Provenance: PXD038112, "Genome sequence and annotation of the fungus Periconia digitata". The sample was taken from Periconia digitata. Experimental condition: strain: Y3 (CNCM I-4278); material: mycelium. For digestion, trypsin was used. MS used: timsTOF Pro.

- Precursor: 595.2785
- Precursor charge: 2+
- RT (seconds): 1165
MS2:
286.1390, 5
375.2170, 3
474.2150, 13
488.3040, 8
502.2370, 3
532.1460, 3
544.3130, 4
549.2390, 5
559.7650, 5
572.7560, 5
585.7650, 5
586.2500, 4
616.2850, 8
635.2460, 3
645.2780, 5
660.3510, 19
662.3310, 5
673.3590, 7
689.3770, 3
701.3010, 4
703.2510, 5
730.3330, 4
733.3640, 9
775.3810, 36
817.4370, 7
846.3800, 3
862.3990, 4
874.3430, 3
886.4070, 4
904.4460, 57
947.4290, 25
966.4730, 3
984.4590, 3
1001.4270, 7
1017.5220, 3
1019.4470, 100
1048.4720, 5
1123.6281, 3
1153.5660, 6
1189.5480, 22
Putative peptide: AVDEDGDILDK
Certainty: 99%
Theoretical neutral mass: 1188.5510 Da; Backbone bonds with an ion: 7 of 10; Protein match: DUF6987 domain-containing protein (PDIGIT_LOCUS2175, A0A9W4U4K5); Taxon: Periconia digitata; Neutral mass: 1188.542 Da; Residues the ladder does not order: G6-D7, L9-K11
Peak assignments:
* 286.1390 = b3+
* 375.2170 = y3+
* 488.3040 = y4+
* 559.7650 = y10++
* 660.3510 = y6+
* 775.3810 = y7+
* 886.4070 = y8-H2O+
* 1001.4270 = y9-H2O+
* 1019.4470 = y9+
* 1189.5480 = prec+